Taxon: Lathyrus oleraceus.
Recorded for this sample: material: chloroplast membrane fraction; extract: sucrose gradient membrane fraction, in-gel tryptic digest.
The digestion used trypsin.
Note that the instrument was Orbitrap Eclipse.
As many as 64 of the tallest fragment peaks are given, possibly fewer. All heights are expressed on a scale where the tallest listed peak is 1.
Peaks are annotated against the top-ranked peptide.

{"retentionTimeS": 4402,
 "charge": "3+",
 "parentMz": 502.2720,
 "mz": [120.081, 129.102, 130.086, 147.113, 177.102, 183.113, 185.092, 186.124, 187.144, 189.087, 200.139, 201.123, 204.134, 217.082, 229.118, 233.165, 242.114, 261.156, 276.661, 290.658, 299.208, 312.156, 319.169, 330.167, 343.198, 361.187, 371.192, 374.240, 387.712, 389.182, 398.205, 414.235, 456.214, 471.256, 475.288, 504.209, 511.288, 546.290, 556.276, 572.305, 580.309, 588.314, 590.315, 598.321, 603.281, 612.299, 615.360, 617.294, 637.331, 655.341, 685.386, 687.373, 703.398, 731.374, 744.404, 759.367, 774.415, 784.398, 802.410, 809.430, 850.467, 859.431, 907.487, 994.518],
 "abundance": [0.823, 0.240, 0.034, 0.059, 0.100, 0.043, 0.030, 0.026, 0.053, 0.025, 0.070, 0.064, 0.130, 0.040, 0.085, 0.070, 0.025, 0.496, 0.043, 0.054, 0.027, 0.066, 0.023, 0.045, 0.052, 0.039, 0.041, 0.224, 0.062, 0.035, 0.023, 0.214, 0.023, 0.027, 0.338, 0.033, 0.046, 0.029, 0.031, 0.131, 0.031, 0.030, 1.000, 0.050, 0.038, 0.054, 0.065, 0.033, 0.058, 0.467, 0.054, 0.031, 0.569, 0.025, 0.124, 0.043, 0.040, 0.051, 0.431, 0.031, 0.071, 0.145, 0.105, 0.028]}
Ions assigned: [(590.315, "y6"), (120.081, "imm. F"), (703.398, "y7"), (261.156, "y3"), (655.341, "b7"), (802.410, "b8"), (475.288, "y5"), (129.102, "y1-H2O"), (374.240, "y4"), (414.235, "b4"), (572.305, "y6-H2O"), (204.134, "y2"), (907.487, "y9"), (229.118, "internal-LD"), (850.467, "y8"), (200.139, "b2"), (312.156, "internal-VDP"), (201.123, "internal-LD-CO"), (147.113, "y1"), (637.331, "b7-H2O"), (290.658, "b6-H2O 2+"), (685.386, "y7-H2O"), (343.198, "y7-H2O 2+"), (784.398, "b8-H2O"), (598.321, "b6"), (511.288, "b5"), (330.167, "internal-LDT"), (183.113, "b2-NH3"), (217.082, "internal-DT"), (774.415, "a8"), (389.182, "internal-PSGF"), (130.086, "y1-NH3"), (617.294, "internal-PSGFLD"), (580.309, "b6-H2O"), (185.092, "internal-PS"), (546.290, "y11 2+"), (994.518, "y10"), (299.208, "b3"), (186.124, "y2-H2O"), (189.087, "internal-DT-CO"), (242.114, "internal-PSG"), (319.169, "b7-H2O 2+")]
Best match: AKVDPSGFLDTLGGK - 99%
Mods: none
Formula: C67H109N17O22
Precursor mass error: +0.6 ppm
Explained intensity: 85%
Backbone bonds with an ion: 13 of 14
Protein's organism: Pisum sativum
Precursor neutral mass: 1503.794 Da